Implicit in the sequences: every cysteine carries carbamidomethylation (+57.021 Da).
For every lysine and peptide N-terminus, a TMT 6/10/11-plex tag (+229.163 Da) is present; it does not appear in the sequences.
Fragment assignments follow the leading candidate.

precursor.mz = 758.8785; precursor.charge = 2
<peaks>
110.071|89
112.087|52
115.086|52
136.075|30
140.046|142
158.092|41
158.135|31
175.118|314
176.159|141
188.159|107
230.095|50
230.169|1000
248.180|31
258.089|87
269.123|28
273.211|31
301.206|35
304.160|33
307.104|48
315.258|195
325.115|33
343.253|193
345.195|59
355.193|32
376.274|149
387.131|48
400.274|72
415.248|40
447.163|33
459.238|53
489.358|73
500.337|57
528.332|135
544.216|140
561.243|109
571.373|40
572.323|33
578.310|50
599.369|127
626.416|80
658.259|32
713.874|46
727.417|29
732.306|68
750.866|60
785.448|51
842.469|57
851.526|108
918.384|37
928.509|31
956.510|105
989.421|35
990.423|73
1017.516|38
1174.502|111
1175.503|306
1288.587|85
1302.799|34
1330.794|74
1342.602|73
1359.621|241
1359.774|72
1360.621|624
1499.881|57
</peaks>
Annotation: 175.118: y1 +R; 304.160: y2 +E; 561.243: y4 +PC; 732.306: y6 +GN; 918.384: y7 +W; 989.421: y8 +A; 1174.502: y10 +GQ; 343.253: b1 +I; 400.274: b2 +G; 528.332: b3 +Q; 599.369: b4 +A; 785.448: b5 +W; 842.469: b6 +G; 956.510: b7 +N; 158.092: y1-NH3; 447.163: y3-NH3; 544.216: y4-NH3; 658.259: y5-NH3; 315.258: a1; 500.337: a3; 571.373: a4; 269.123: int GNP; 387.131: int PCE; 112.087: R-NH3 immonium; 230.169: cleaved tag
Match: IGQAWGNPCER (0.99)
Elemental formula: C62[13C]4H102N19[15N]O19S
Precursor error: -2.0 ppm
Explained intensity: 48%
Protein: Uncharacterized protein (NEMVEDRAFT_v1g11770, A7SBY8)
Position in protein: 30-40
Precursor neutral mass: 1515.742 Da
Peptide ends: one end was not made by the enzyme

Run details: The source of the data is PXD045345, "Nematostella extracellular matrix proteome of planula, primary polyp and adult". This one is from Nematostella vectensis. Enzyme used for proteolysis: trypsin. Measured on Q Exactive.